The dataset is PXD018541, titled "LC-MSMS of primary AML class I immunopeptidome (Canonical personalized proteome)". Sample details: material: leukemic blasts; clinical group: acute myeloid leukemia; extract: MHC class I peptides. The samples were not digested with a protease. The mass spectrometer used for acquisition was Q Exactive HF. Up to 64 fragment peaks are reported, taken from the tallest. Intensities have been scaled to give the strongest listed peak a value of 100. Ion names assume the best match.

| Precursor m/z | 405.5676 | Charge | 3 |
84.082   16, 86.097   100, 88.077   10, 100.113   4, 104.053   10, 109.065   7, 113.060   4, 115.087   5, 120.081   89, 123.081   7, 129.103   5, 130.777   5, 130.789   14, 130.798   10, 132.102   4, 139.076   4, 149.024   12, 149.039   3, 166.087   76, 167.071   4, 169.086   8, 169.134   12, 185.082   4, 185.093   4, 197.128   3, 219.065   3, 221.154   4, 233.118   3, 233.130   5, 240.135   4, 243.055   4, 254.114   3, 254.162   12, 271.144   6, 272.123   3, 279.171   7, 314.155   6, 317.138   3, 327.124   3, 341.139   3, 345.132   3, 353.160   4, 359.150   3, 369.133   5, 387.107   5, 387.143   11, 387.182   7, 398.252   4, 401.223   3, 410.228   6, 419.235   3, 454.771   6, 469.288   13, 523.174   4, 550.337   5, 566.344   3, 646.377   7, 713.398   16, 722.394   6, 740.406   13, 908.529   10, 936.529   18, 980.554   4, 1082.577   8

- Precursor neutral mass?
  1213.681 Da, which is the difference m/z − 1.00728 multiplied by 3.

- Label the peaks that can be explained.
  y1	166.087
y2	279.171
b2	254.162
b5	566.344
b7	740.406
b8++	419.235
b9	936.529
b7-H2O	722.394
b8-H2O++	410.228
a9	908.529
internal PV-CO	169.134
internal PS	185.093
internal PV	197.128
internal PSS-H2O	254.114
internal PSS	272.123
Imm-K-NH3	84.082
Imm-L/I	86.097
Imm-F	120.081

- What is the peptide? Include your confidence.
  1) RPKPSSSPVIF [0.98]

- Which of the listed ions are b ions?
  b2, b5, b7, b8 and b9.

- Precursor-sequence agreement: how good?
  The theoretical value, m/z 405.5679, yields a relative error of -0.8 ppm.